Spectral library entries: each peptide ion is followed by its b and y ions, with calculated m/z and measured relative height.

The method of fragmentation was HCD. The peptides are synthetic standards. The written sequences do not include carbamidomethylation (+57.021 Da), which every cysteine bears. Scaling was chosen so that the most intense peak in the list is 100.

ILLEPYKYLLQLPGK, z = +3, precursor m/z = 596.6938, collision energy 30
147.1128 6 y1
204.1343 7 y2
227.1754 68 b2
301.1870 87 y3
340.2595 8 b3
414.2711 18 y4
469.3021 3 b4
530.3317 7 y9²⁺
542.3297 13 y5
611.8633 6 y10²⁺
655.4138 18 y6
660.3897 100 y11²⁺
724.9110 15 y12²⁺
768.4978 12 y7
781.4531 61 y13²⁺
837.9951 35 y14²⁺
931.5612 23 y8
1020.5764 17 b8
1059.6561 11 y9
1133.6605 4 b9
1222.7194 2 y10
1319.7722 9 y11
1374.8031 4 b11

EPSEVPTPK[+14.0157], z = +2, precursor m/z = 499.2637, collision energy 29
161.1284 2 y1
227.1026 1 b2
228.6445 2 y4²⁺
258.1812 26 y2
278.1787 2 y5²⁺
359.2289 6 y3
386.2160 1 y7²⁺
434.7424 10 y8²⁺
456.2816 100 y4
555.3501 34 y5
684.3926 8 y6
771.4247 36 y7

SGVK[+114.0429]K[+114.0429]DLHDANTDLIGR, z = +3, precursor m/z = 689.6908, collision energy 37
145.0608 9 b2
175.1190 26 y1
232.1404 17 y2
244.1292 9 b3
345.2245 14 y3
458.3085 63 y4
486.2671 10 b4
556.2782 33 y10²⁺
573.3355 25 y5
604.8046 2 b9²⁺
612.8202 9 y11²⁺
640.3231 4 b10²⁺
670.3337 8 y12²⁺
674.3832 29 y6
728.4050 3 b5
788.4261 41 y7
791.4026 22 y13²⁺
843.4319 6 b6
859.4632 75 y8
912.4716 14 y14²⁺
974.4902 100 y9
1111.5491 26 y10
1224.6332 10 y11
1339.6600 15 y12
1581.7980 2 y13

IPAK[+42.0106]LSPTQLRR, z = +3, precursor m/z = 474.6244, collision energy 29
175.1190 5 y1
211.1441 5 b2
385.7352 5 y6²⁺
429.2512 15 y7²⁺
452.2867 2 b4
485.7932 32 y8²⁺
570.8460 37 y9²⁺
606.3646 85 y10²⁺
654.8910 100 y11²⁺

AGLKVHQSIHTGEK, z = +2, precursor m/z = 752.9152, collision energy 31
147.1128 6 y1
242.1499 8 b3
333.1768 20 y3
370.2449 19 b4
434.2245 39 y4
469.3133 59 b5
518.7621 9 y9²⁺
536.3065 11 b10²⁺
568.2964 4 y10²⁺
571.2834 33 y5
586.8304 6 b11²⁺
606.3722 26 b6
615.3411 7 b12²⁺
632.3439 32 y11²⁺
679.8624 44 b13²⁺
684.3675 7 y6
688.8859 27 y12²⁺
717.3966 12 y13²⁺
734.4308 15 b7
771.3995 28 y7
821.4628 5 b8
899.4581 30 y8
934.5469 20 b9
1036.5171 100 y9
1071.6058 17 b10
1135.5854 48 y10
1172.6534 9 b11
1263.6804 5 y11

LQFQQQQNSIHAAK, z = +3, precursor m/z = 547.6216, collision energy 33
147.1128 19 y1
213.6266 2 y4²⁺
218.1499 21 y2
242.1499 100 b2
289.1870 37 y3
313.6847 3 y6²⁺
370.7061 3 y7²⁺
389.2183 15 b3
426.2459 49 y4
434.7354 2 y8²⁺
498.7647 5 y9²⁺
517.2769 8 b4
539.3300 15 y5
562.7940 15 y10²⁺
626.3621 29 y6
626.8233 7 y11²⁺
645.3355 6 b5
700.3575 55 y12²⁺
740.4050 43 y7
764.3868 9 y13²⁺
773.3940 2 b6
868.4636 27 y8
996.5221 20 y9
1124.5807 21 y10
1252.6393 2 y11